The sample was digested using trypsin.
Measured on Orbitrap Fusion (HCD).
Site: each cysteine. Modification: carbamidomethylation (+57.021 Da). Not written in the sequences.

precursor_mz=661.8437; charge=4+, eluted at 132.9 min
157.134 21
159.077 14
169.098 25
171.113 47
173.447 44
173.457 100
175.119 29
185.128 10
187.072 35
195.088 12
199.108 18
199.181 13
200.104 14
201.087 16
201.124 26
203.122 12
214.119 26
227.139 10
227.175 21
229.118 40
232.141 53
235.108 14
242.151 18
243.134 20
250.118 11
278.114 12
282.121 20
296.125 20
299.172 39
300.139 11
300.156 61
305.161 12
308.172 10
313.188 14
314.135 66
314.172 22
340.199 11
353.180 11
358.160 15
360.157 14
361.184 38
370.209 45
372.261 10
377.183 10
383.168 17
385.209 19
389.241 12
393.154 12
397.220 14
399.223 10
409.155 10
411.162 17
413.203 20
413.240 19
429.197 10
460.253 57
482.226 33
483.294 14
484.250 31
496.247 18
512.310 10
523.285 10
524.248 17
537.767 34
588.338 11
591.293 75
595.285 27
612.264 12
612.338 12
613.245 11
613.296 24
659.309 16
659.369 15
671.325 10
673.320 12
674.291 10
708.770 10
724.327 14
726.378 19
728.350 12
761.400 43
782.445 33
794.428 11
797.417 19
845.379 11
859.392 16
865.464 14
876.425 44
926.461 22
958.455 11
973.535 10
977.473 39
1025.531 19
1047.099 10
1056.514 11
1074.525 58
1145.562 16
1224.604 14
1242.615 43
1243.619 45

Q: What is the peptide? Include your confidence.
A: GIQALLDAIVNYMPAPTDVAMVEGR
Confidence: 0.99

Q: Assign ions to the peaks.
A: y5 (591.293); internal PTD (314.135); internal LDA (300.156); y10 (1074.525); y4 (460.253); y2 (232.141); b2 (171.113); b4 (370.209); y12 M+1 (1243.619); y8 (876.425); y7 (761.400); y12 (1242.615); y9 (977.473); b3 (299.172); y3 (361.184); y10++ (537.767); internal PAPTD (482.226); b8 (782.445); y1 (175.119); y12-NH3++ (613.296); internal PTD-H2O (296.125); internal PTDV (413.203); internal ALLD (413.240); y8-NH3 (859.392); y11 (1145.562); internal MVE (360.157); internal IQA (313.188); y12-H2O (1224.604); b5 (483.294); b4-NH3 (353.180); y10-H2O (1056.514); internal MPA (300.139); internal DAIV (399.223); internal VNY (377.183); internal NYM (409.155)

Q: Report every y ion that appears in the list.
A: y1, y2, y3, y4, y5, y7, y8, y9, y10, y11 and y12.

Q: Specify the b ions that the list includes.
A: b2, b3, b4, b5 and b8.

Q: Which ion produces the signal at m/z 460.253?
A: m/z 460.253 corresponds to y4, i.e. the last 4 residues (VEGR), charge 1+.